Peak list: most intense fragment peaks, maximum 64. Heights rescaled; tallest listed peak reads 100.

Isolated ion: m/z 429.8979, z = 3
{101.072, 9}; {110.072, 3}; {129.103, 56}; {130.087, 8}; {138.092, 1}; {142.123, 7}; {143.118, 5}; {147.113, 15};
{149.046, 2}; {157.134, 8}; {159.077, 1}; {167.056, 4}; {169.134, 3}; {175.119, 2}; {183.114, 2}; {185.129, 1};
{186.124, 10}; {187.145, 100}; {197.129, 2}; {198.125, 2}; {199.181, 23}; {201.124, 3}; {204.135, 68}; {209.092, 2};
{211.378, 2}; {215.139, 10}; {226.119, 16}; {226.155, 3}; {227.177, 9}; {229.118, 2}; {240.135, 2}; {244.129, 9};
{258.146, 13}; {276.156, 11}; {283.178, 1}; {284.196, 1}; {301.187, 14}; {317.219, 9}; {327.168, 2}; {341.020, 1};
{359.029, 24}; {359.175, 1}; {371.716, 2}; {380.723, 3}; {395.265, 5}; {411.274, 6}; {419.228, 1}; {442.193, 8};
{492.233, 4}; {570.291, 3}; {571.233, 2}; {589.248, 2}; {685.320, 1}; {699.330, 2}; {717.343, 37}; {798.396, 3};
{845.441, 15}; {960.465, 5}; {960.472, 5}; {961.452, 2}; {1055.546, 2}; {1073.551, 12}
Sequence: TIIDKPQTDEK (secure)
Calculated monoisotopic mass: 1286.6718 Da; Mass error: +0.1 ppm; Backbone bonds with an ion: 7 of 10; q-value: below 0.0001; Measured neutral mass: 1286.672 Da; Stretches of unproven order: T1-I2, P6-Q7, T8-D9
Marked peaks: 187.15 a2, 129.10 y1-18, 717.34 y6, 199.18 internal II-28, 226.12 internal PQ, 845.44 y7, 147.11 y1, 258.15 y2-18, 1073.55 y9, 276.16 y2, 215.14 b2, 244.13 internal DK, 101.07 immonium Q, 227.18 internal II, 130.09 y1-17, 442.19 internal PQTD, 960.47 y8, 492.23 y4, 201.12 internal ID-28, 226.16 internal KP, 699.33 y6-18, 197.13 b2-18, 229.12 internal ID, 571.23 internal PQTDE, 1055.55 y9-18, 198.13 internal PQ-28, 327.17 internal PQT, 359.18 y6^2

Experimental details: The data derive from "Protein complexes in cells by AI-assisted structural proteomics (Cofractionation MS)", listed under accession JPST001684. Sampled organism(s): Bacillus subtilis subsp. subtilis str. 168. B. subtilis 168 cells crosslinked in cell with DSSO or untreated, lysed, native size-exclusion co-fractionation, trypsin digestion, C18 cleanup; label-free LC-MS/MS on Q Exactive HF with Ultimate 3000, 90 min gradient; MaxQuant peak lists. Experimental condition: strain: 168. The protease used was trypsin.